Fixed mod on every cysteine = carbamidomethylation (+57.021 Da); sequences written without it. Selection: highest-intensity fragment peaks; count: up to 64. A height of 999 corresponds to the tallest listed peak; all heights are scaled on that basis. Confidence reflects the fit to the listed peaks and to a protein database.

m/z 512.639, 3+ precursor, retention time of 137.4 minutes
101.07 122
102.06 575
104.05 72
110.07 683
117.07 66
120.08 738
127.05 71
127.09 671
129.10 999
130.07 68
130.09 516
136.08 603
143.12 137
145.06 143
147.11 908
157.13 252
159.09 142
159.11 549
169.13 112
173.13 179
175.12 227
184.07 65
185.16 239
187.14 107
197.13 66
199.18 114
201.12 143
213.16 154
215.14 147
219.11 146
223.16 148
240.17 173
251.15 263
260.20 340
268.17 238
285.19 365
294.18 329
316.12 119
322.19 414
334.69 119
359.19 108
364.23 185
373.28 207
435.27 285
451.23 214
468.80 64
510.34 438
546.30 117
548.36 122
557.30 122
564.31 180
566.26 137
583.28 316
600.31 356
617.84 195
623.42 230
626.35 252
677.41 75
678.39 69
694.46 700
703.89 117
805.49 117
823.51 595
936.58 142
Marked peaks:
mz,ion
147.11,y1 +K
260.20,y2 +I
373.28,y3 +I
187.14,y3++
510.34,y4 +H
623.42,y5 +I
694.46,y6 +A
823.51,y7 +E
936.58,y8 +L
468.80,y8++
626.35,y12++
285.19,b2 +[+43.0058]-LK
600.31,b6
130.09,y1-NH3
805.49,y7-H2O
617.84,y12-NH3++
268.17,b2-NH3
583.28,b6-NH3
129.10,a1
117.07,internal GS-CO
127.05,internal GS-H2O
145.06,internal GS
223.16,internal IH-CO
251.15,internal IH
316.12,internal GSGN
322.19,internal AIH
364.23,internal IHI
435.27,internal AIHI
451.23,internal EAIH
102.06,Imm-E
110.07,Imm-H
Top candidate: [+43.0058]-LKGSGNLEAIHIIK
Confidence in the match: 99%
Mods: carbamylation on the N-terminus
Calculated monoisotopic mass: 1534.8831 Da
Cleavages seen: 9 of 13
Residues whose order the peaks leave open: L1-K2, G3-N6

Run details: organism=Homo sapiens. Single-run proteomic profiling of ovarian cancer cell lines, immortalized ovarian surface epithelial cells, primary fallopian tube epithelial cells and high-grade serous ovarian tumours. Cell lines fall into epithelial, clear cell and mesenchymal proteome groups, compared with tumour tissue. Sample conditions: material: cell line; strain: IGROV1CP. Proteins were cut into peptides with trypsin. Acquired with HCD fragmentation.